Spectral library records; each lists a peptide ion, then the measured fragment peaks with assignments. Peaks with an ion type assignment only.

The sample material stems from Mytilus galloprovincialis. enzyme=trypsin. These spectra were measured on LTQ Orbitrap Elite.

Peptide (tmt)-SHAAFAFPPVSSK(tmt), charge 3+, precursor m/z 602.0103
<110.071, 36> H immonium
<120.081, 42> F immonium
<230.170, 100> intact tag
<263.152, 3> b3^2+
<317.201, 8> b1
<376.276, 32> y1
<422.261, 4> y6^2+
<426.267, 4> a2
<454.262, 34> b2
<463.308, 17> y2
<525.299, 35> b3
<550.340, 68> y3
<568.340, 7> a4
<596.335, 61> b4
<631.398, 5> y4-18
<649.408, 34> y4
<715.408, 19> a5
<743.406, 50> b5
<746.462, 71> y5
<786.449, 8> a6
<814.442, 33> b6
<843.517, 36> y6
<933.512, 10> a7
<961.511, 10> b7
Match confidence: high, 99%

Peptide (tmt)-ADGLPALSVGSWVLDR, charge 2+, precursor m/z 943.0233
<159.091, 8> W immonium
<175.119, 23> y1
<230.170, 31> intact tag
<273.213, 14> a1
<416.235, 24> b2
<473.256, 34> b3
<558.345, 25> a4
<586.341, 39> b4
<754.431, 21> b6
<832.427, 13> y7
<867.509, 19> b7
<1018.529, 21> y9
<1299.701, 100> y12
<1469.809, 52> y14
Match confidence: high, 99%